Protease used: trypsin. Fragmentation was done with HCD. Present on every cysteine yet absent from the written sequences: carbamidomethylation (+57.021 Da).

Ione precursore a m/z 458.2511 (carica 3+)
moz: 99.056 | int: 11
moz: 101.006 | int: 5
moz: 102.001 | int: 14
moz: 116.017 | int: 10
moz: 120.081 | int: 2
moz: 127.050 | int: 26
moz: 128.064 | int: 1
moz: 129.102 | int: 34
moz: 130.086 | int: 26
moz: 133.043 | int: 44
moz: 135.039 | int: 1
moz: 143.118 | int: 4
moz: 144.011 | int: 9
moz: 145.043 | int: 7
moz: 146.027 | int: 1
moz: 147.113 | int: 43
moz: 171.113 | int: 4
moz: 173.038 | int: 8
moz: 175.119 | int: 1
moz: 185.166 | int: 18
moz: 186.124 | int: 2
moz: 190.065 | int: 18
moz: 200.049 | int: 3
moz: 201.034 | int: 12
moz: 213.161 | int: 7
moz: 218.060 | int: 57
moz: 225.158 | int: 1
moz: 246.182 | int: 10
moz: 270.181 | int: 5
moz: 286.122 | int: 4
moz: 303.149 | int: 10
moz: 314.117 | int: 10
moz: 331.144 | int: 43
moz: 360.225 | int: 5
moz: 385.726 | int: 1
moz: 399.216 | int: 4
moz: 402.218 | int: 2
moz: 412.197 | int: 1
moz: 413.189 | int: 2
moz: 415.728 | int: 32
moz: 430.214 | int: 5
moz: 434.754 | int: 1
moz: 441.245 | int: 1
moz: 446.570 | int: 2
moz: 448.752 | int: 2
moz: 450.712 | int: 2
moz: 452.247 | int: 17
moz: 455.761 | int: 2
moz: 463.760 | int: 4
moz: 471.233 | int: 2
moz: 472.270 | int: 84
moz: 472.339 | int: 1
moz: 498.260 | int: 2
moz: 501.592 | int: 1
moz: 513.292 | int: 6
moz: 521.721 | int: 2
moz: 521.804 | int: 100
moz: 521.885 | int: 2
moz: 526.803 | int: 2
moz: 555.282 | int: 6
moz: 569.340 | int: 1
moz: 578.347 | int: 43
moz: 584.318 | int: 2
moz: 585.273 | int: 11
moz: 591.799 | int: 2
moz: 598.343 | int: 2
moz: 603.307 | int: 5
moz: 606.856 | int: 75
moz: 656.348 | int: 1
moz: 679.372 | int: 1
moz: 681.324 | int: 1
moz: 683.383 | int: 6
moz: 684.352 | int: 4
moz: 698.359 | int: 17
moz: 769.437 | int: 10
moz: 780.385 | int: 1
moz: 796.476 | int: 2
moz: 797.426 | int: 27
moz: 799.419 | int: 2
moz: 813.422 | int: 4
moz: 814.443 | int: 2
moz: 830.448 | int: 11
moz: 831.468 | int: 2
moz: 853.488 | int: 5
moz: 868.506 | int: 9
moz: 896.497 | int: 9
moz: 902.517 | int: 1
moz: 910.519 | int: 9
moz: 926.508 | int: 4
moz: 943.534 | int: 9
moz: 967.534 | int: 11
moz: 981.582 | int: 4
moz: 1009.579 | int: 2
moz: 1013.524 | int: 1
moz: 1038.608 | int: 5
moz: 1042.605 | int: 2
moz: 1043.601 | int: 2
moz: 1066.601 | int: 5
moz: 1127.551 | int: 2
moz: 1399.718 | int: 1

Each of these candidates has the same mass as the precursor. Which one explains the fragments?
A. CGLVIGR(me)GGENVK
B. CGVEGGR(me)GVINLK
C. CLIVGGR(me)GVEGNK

Candidate A, CGLVIGR(me)GGENVK.

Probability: 0.99
Fragment assignments:
521.804 → y10 2+
472.270 → y9 2+
606.856 → y12 2+
218.060 → b2
133.043 → a1
147.113 → y1
578.347 → y11 2+
331.144 → b3
129.102 → y1-H2O
415.728 → y8 2+
130.086 → y1-NH3
190.065 → a2
185.166 → int LV-CO
452.247 → p-H2O 3+
830.448 → y8
246.182 → y2
303.149 → a3
943.534 → y9
213.161 → int LV
555.282 → b11-H2O 2+
513.292 → y10-NH3 2+
430.214 → b4
603.307 → y6
360.225 → y3
270.181 → int GLV
143.118 → int GL-CO
813.422 → y8-NH3
463.760 → y9-NH3 2+
926.508 → y9-NH3
171.113 → int GL
200.049 → b2-H2O
402.218 → a4
598.343 → y12-NH3 2+
1043.601 → y10 iso1
1042.605 → y10
498.260 → b10-H2O 2+
1013.524 → b10
569.340 → y11-H2O 2+